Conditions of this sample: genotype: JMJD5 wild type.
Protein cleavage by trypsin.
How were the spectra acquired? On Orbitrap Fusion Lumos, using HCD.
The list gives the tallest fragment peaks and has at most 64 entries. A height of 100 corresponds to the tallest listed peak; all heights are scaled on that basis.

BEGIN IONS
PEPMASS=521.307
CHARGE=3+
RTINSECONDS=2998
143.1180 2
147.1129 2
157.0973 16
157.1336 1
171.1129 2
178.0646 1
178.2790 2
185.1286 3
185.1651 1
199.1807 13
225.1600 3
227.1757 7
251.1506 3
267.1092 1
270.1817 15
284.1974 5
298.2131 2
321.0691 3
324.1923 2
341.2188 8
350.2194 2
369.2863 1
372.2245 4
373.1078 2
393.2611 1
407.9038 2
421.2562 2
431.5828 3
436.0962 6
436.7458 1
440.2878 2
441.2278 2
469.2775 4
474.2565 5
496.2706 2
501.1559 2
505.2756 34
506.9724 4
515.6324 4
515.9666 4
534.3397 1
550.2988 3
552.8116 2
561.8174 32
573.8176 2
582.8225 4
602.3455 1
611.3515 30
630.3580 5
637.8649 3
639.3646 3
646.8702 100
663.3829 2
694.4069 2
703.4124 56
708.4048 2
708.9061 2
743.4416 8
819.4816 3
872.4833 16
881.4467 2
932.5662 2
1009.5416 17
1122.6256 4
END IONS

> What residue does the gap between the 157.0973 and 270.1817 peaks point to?
Difference 113.0844, in line with leucine or isoleucine (L/I) (residue mass 113.0841).

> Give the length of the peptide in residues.
13 residues long.

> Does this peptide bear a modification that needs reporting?
Yes, it is modified: carbamylation on the N-terminus.

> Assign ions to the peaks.
143.1180 = AV-28 internal, 147.1129 = y1, 157.0973 = b1, 157.1336 = LA-28 internal, 171.1129 = AV internal, 185.1286 = LA internal, 251.1506 = IH internal, 267.1092 = HE internal, 270.1817 = b2, 284.1974 = LAV internal, 341.2188 = b3, 350.2194 = VIH internal, 372.2245 = y6^2, 407.9038 = y10^3, 421.2562 = AVIH internal, 431.5828 = y11^3, 436.7458 = y7^2, 440.2878 = b4, 469.2775 = y12^3, 474.2565 = y4, 496.2706 = y8-18^2, 505.2756 = y8^2, 515.6324 = precursor-17^3, 515.9666 = precursor-17^3 iso1, 552.8116 = y9-18^2, 561.8174 = y9^2, 602.3455 = y10-18^2, 611.3515 = y10^2, 630.3580 = y5, 637.8649 = y11-18^2, 646.8702 = y11^2, 694.4069 = y12-18^2, 703.4124 = y12^2, 708.4048 = b12^2, 708.9061 = b12^2 iso1, 743.4416 = y6, 872.4833 = y7, 932.5662 = b8, 1009.5416 = y8, 1122.6256 = y9

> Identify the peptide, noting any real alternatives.
(+43.01)-LLAVIHELRPTEK
Assignment confidence: 0.85
Other candidates: none of these (0.15)